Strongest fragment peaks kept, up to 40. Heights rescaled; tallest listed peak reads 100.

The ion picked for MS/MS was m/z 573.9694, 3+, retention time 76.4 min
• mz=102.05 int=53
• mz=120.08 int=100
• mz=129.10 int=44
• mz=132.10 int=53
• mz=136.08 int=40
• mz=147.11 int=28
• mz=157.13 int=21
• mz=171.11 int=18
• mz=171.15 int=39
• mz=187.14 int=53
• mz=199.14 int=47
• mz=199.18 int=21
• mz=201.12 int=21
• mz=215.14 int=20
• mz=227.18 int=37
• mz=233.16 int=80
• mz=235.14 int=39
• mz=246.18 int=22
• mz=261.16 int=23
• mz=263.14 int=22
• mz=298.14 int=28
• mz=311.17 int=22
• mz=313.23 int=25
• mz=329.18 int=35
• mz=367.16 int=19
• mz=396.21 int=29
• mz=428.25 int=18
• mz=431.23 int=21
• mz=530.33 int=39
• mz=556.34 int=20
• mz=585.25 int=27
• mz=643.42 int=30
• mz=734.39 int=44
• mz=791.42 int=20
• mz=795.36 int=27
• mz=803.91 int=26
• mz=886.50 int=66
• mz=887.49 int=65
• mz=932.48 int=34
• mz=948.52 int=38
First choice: IGALDWATEKPLYDK
Match confidence: weak, 45%
Other contenders: IGALDWATEKPIYDK (very weak, 15%)
The sequence fits with Ile and with Leu.
Fragment annotation, assuming the first:
Imm-E: 102.05
y1-H2O+: 129.10
Imm-Y: 136.08
y1+: 147.11
y14++: 803.91
b2+: 171.11

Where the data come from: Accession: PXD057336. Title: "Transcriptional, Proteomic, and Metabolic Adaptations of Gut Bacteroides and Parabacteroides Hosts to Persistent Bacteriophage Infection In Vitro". Protein digestion was performed with trypsin. The peptide ions were fragmented by HCD; the mass spectrometer was Orbitrap Exploris 480.